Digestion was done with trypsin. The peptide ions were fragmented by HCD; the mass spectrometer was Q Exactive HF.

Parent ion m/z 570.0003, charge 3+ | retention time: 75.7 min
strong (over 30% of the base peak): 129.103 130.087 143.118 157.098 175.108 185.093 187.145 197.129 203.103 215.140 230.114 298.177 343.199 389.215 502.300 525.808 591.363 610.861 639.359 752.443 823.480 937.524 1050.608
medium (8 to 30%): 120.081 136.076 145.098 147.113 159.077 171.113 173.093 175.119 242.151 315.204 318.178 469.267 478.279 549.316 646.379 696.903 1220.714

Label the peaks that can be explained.
129.103 (y1-H2O); 130.087 (y1-NH3); 143.118 (GI-CO internal); 145.098 (TA-CO internal); 147.113 (y1); 171.113 (GI internal); 173.093 (TA internal); 175.108 (a2); 185.093 (b2-H2O); 187.145 (TL-CO internal); 197.129 (TL-H2O internal); 203.103 (b2); 215.140 (TL internal); 230.114 (TAG internal); 242.151 (AGI internal); 298.177 (b3-H2O); 318.178 (y3); 343.199 (LTAG internal); 389.215 (y4); 469.267 (y9^2); 502.300 (y5); 525.808 (y10^2); 610.861 (y12^2); 639.359 (y6); 646.379 (y13^2); 696.903 (y14^2); 752.443 (y7); 823.480 (y8); 937.524 (y9); 1050.608 (y10); 1220.714 (y12)

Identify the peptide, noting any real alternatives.
TTLTAGILNALHLAGNK (very strong)

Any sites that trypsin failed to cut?
Missed cleavages: none.

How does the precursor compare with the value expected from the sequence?
The theoretical m/z is 569.9966, which gives an error of +6.5 ppm.

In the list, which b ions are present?
b2.

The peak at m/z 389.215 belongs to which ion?
The signal at m/z 389.215 is annotated y4: the last 4 residues (AGNK), charge 1+.